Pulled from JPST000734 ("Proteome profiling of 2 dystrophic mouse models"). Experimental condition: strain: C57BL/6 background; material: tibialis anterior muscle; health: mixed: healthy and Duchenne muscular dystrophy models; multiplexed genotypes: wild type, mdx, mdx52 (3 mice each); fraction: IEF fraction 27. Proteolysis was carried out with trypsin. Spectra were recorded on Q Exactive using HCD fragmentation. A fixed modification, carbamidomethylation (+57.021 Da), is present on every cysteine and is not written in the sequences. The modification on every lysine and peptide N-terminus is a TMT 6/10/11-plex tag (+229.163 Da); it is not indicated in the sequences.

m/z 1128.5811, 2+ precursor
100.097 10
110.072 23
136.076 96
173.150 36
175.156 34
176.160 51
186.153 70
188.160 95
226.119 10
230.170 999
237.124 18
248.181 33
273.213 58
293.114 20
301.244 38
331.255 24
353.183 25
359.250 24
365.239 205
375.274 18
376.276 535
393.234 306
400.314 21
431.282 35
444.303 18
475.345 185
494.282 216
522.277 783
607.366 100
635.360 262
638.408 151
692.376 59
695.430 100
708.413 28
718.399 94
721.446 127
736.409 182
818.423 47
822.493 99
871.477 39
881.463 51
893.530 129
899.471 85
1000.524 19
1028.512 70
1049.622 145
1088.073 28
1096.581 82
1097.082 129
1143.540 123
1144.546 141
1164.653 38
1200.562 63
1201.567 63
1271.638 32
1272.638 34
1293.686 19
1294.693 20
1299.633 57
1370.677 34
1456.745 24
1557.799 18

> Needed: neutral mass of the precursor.
The m/z less the proton mass (1.00728), all multiplied by 2, is 2255.148 Da.

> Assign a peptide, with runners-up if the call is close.
YEITYEDGVATM[Oxidation]YVK
Certainty: near certain

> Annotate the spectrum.
230.170 tag ion | 522.277 b2 | 376.276 y1 | 393.234 b1 | 635.360 b3 | 494.282 a2 | 365.239 a1 | 475.345 y2 | 736.409 b4 | 638.408 y3 | 1049.622 y8-CH4SO | 1144.546 b7 M+1 | 893.530 y6-CH4SO | 1097.082 precursor-CH4SO++ M+1 | 721.446 y4-CH4SO | 1143.540 b7 | 607.366 a3 | 822.493 y5-CH4SO | 136.076 imm(Y) | 718.399 b4-H2O | 899.471 b5 | 1096.581 precursor-CH4SO++ | 1028.512 b6 | 1201.567 b8 M+1 | 1200.562 b8 | 1299.633 b9 | 881.463 b5-H2O | 871.477 a5 | 1164.653 y9-CH4SO | 1272.638 a9 M+1 | 1370.677 b10 | 1271.638 a9 | 708.413 a4 | 1456.745 y11-CH4SO | 359.250 y1-NH3 | 293.114 int(YE) | 1294.693 y10-CH4SO M+1 | 1293.686 y10-CH4SO | 1000.524 a6 | 1557.799 y12-CH4SO

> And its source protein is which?
Titin (Ttn, A2ASS6), residues 33404 to 33418.

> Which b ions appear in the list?
b1, b2, b3, b4, b5, b6, b7, b8, b9 and b10.